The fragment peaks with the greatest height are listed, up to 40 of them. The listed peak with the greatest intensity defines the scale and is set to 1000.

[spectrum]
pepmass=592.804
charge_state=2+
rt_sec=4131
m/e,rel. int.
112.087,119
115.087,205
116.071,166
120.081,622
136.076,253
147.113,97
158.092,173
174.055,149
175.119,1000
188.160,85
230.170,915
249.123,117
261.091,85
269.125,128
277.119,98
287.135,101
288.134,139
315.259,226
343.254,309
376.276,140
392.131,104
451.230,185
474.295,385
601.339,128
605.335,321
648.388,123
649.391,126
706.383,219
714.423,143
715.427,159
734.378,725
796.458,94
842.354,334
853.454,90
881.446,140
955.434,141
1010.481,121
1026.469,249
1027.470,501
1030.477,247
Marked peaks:
  175.119 y1
  451.230 y3
  842.354 y6
  343.254 b1
  474.295 b2
  605.335 b3
  734.378 b4
  881.446 b5
  1010.481 b6
  158.092 y1-NH3
  287.135 y2-NH3
  315.259 a1
  706.383 a4
  853.454 a5
  249.123 internal-EF-CO
  261.091 internal-ME
  277.119 internal-EF
  392.131 internal-MME
  112.087 R-NH3 immonium
  120.081 F immonium
  230.170 cleaved tag
Likeliest peptide: [TMT6plex]-IMMEFER
Confidence: 0.99
Mods: a TMT 6/10/11-plex tag on the N-terminus; Intensity explained: 66%; Cleavages seen: 6 of 6; Protein match: Charged multivesicular body protein 2a (CHMP2A, O43633); Observed mass: 1183.593 Da; Order taken from the database: none

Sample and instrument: The specimen is from Homo sapiens. The protease here was trypsin. Ion dissociation was performed by HCD.